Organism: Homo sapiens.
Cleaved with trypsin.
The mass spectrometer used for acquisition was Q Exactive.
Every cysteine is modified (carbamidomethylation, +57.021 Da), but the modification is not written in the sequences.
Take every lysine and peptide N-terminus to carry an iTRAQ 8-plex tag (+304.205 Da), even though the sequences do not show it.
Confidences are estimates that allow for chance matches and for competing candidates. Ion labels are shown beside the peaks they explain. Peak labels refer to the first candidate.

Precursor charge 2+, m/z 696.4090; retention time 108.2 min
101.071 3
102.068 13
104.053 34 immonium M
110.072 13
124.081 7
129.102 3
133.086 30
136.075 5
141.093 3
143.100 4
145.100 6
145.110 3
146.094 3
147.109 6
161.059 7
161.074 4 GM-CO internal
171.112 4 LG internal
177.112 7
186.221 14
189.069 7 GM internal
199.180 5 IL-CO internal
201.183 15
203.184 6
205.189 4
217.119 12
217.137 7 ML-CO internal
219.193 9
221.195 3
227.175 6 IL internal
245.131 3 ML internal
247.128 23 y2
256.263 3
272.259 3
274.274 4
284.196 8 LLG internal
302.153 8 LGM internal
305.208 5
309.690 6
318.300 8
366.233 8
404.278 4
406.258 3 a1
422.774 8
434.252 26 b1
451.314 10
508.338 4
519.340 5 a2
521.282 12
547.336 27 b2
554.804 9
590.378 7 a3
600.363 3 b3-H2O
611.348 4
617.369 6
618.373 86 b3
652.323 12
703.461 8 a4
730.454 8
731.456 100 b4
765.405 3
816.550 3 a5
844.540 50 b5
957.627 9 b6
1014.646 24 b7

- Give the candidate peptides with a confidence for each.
  ELAILLGMLD
Chance of being right: 99%
Could also be: none found

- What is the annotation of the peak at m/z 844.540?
  You are looking at b5 at m/z 844.540, which corresponds to the first 5 residues (ELAIL), charge 1+.